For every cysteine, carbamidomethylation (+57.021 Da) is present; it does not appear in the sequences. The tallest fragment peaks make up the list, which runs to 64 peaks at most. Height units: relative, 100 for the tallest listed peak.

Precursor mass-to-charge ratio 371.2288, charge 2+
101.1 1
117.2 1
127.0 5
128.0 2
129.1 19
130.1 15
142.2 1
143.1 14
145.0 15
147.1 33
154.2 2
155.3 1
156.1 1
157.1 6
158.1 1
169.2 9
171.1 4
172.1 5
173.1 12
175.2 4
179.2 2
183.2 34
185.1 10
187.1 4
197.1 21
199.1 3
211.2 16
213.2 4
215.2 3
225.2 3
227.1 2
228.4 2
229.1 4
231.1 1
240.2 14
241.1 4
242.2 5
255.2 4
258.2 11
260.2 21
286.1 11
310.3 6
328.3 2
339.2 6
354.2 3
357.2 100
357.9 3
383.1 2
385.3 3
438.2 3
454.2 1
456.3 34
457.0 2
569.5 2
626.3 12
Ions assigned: y1+ (147.1), y2+ (260.2), y3+ (357.2), b2+ (229.1), b3+ (328.3), b4+ (385.3), y1-H2O+ (129.1), y2-H2O+ (242.2), y3-H2O+ (339.2), b2-H2O+ (211.2), b3-H2O+ (310.3)
Candidate peptides: {"EVVGPLK": "more likely than not"}
Observed mass: 740.443 Da

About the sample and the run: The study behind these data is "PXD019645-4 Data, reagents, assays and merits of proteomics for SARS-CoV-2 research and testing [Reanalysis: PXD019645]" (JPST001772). Digestion enzyme: trypsin. Acquisition was done on Orbitrap Fusion Lumos. Fragment tolerance: 0.5 m/z.